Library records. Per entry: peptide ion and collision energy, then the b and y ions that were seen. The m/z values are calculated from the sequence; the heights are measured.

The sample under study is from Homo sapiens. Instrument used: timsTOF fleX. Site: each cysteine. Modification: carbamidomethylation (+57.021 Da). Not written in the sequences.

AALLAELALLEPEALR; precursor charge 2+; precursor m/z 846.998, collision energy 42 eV
827.462 (55%) = y7
940.546 (80%) = y8
979.619 (44%) = b10
1011.583 (80%) = y9
1108.661 (100%) = b11
1124.667 (53%) = y10

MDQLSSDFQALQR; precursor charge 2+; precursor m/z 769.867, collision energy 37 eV
488.217 (40%) = b4
575.249 (90%) = b5
777.308 (96%) = b7
924.377 (66%) = b8
964.485 (40%) = y8
1051.517 (72%) = y9
1052.435 (100%) = b9
1164.601 (22%) = y10

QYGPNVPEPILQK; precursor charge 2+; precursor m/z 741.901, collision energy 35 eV
824.488 (100%) = y7
885.410 (66%) = b8
923.556 (66%) = y8
1037.599 (30%) = y9
1095.547 (14%) = b10
1134.652 (16%) = y10
1191.673 (14%) = y11

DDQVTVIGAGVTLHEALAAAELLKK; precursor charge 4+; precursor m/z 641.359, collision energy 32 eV
703.867 (100%) = b14++
771.388 (15%) = b7
828.410 (40%) = b8
868.009 (58%) = y17++
896.520 (58%) = y18++
953.062 (66%) = y19++
956.614 (37%) = y9
1002.596 (78%) = y20++
1027.651 (87%) = y10

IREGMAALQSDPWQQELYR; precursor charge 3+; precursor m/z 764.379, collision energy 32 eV
729.371 (55%) = b7
792.385 (12%) = b14++
842.455 (21%) = b8
856.415 (47%) = b15++
920.936 (20%) = b16++
970.514 (51%) = b9
977.478 (79%) = b17++
1022.505 (100%) = y7
1057.546 (40%) = b10
1119.558 (75%) = y8
1172.573 (25%) = b11
1234.585 (22%) = y9

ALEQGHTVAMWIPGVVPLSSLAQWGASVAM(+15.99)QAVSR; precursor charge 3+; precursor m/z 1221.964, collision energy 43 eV
778.388 (31%) = y7
845.443 (100%) = b16++
877.456 (38%) = y8
907.463 (21%) = b9
964.488 (33%) = y9
988.007 (46%) = y19++
994.027 (32%) = b19++
1035.525 (30%) = y10
1037.541 (54%) = y20++
1037.543 (28%) = b20++
1038.504 (57%) = b10
1092.547 (25%) = y11
1129.604 (40%) = b22++
1164.112 (12%) = y23++
1220.655 (28%) = y24++
1224.583 (8%) = b11

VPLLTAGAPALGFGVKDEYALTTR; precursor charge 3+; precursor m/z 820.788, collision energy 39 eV
933.491 (49%) = y18++
968.468 (47%) = y8
969.010 (100%) = y19++
1019.534 (69%) = y20++
1076.076 (53%) = y21++

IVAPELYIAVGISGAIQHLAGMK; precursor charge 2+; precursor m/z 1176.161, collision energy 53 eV
786.440 (82%) = b7
897.497 (24%) = y8
899.524 (100%) = b8
970.561 (45%) = b9
1025.556 (94%) = y10
1069.629 (73%) = b10
1112.588 (63%) = y11
1126.651 (66%) = b11

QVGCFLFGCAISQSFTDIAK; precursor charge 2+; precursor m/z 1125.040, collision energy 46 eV
909.429 (38%) = b8
909.468 (57%) = y8
996.500 (100%) = y9
1069.459 (17%) = b9
1109.584 (49%) = y10
1340.651 (32%) = y12

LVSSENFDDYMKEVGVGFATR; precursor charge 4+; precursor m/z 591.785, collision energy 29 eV
777.378 (21%) = b7
892.405 (22%) = b8
924.933 (65%) = y16++
935.495 (81%) = y9
989.454 (100%) = y17++
1007.432 (56%) = b9
1063.589 (17%) = y10

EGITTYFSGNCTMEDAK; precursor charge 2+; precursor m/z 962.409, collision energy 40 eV
665.314 (34%) = b6
899.415 (58%) = b8
956.436 (67%) = b9
968.381 (49%) = y8
1025.403 (28%) = y9
1112.435 (30%) = y10
1259.503 (100%) = y11

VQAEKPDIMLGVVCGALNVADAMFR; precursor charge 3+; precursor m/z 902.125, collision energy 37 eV
712.345 (13%) = y13++
834.926 (14%) = b16++
846.932 (12%) = y16++
881.473 (9%) = b8
891.468 (25%) = b17++
912.452 (25%) = y17++
923.440 (100%) = y8
948.490 (27%) = b18++
998.024 (44%) = b19++
1012.513 (25%) = b9
1033.542 (31%) = b20++
1036.524 (55%) = y9
1075.034 (18%) = y20++
1091.056 (28%) = b21++
1107.562 (23%) = y10
1125.597 (19%) = b10
1126.574 (14%) = b22++
1139.081 (14%) = y21++
1164.583 (21%) = y11
1182.619 (12%) = b11
1281.687 (40%) = b12

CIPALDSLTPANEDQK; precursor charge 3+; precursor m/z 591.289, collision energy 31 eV
633.284 (70%) = y5
670.323 (88%) = b6
757.355 (84%) = b7
801.374 (52%) = y7
870.439 (66%) = b8
902.421 (98%) = y8
971.487 (100%) = b9
1015.505 (80%) = y9
1068.539 (46%) = b10
1102.537 (46%) = y10

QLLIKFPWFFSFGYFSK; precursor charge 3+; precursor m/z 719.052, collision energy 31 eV
491.737 (80%) = y8++
565.271 (67%) = y9++
835.398 (14%) = y7
844.419 (76%) = y13++
900.961 (17%) = y14++
957.503 (100%) = y15++
961.506 (14%) = b15++
982.467 (79%) = y8
1014.045 (63%) = y16++
1026.614 (17%) = b8
1129.535 (43%) = y9